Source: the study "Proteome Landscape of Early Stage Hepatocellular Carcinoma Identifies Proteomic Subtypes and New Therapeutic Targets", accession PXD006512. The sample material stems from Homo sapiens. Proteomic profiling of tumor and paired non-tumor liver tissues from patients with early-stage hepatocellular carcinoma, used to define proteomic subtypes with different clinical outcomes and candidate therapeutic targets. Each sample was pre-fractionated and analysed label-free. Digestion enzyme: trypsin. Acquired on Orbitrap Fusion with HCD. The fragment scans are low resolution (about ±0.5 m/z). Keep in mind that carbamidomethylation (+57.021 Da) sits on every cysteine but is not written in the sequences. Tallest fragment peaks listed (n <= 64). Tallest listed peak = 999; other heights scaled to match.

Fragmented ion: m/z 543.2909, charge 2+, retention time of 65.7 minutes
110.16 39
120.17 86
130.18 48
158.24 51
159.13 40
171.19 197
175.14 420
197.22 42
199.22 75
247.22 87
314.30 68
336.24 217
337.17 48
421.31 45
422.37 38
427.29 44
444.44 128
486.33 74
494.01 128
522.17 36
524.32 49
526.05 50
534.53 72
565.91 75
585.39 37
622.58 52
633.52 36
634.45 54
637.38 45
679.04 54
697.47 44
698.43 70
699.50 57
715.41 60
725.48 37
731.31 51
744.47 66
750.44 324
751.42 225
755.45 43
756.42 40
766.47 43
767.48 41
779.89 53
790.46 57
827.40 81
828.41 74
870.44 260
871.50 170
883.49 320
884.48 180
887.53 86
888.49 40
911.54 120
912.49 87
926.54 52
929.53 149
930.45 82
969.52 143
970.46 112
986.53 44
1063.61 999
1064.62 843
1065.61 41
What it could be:
1. VVDLLYWR with a sodium ion in place of a proton (+21.982 Da) (unlocalised) [90%]
Measured neutral mass: 1084.567 Da
Annotation:
- y1, 175.14
- y3, 524.32
- y4, 637.38
- y5, 750.44
- y6, 887.53
- y6 2+, 444.44
- y7, 986.53
- y7 2+, 494.01
- b2, 199.22
- b3, 336.24
- b6, 725.48
- b7, 911.54
- y1-NH3, 158.24
- y6-NH3, 870.44
- y7-NH3, 969.52
- a2, 171.19
- a4, 421.31
- a6, 697.47
- a7, 883.49
- y6-NH3 isotope, 871.50
- y6 isotope, 888.49
- b7 isotope, 912.49
- y7-NH3 isotope, 970.46